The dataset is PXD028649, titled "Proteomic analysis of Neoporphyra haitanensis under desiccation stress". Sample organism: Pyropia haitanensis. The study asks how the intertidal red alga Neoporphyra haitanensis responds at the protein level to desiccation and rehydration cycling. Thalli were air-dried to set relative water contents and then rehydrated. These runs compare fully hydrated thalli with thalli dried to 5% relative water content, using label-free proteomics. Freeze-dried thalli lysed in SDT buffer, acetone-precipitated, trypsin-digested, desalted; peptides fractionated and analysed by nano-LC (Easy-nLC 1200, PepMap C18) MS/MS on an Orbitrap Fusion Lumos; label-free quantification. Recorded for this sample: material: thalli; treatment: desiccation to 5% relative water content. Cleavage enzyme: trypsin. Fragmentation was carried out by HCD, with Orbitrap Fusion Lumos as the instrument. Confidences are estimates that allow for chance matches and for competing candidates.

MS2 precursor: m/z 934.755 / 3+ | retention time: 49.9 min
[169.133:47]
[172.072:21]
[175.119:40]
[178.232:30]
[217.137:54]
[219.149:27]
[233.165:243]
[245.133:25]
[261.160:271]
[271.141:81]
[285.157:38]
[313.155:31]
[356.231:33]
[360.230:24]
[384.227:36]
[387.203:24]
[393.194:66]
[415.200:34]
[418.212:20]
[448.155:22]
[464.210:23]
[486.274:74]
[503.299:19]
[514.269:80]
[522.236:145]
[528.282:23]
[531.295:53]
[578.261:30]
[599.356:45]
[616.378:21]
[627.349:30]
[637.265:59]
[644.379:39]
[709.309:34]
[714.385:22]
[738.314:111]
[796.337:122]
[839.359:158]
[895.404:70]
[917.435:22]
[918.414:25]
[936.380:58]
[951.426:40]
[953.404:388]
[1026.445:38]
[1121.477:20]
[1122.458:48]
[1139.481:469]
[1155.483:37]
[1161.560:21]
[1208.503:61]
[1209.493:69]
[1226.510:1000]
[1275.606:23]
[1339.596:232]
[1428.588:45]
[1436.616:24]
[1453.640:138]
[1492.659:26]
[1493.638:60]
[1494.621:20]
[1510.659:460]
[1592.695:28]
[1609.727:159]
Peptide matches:
#1 LMNSDFKDPLNVGSEEMVSMNDMAK (very likely)
Theoretical neutral mass: 2801.2380 Da
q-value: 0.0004
Observed mass: 2801.243 Da
Order taken from the database: L1-M2, N3-D8, P9-L10, G13-E15, N21-K25
Annotation:
| m/z | ion |
|---|---|
| 217.137 | a2 |
| 245.133 | b2 |
| 578.261 | y5 |
| 709.309 | y6 |
| 796.337 | y7 |
| 895.404 | y8 |
| 951.426 | b8 |
| 1026.445 | y9 |
| 1155.483 | y10 |
| 1161.560 | b10 |
| 1275.606 | b11 |
| 1428.588 | y13 |
Probable second peptide in the scan: LFVGNLSWNTTDESMR [z=2] - y1 175.119, b2 261.160, b3 360.230, y3 393.194, y4 522.236, b5 531.295, y5 637.265, b6 644.379, y6 738.314, y7 839.359, y8 953.404, y9 1139.481, y10 1226.510, y11 1339.596, y12 1453.640, y13 1510.659, y14 1609.727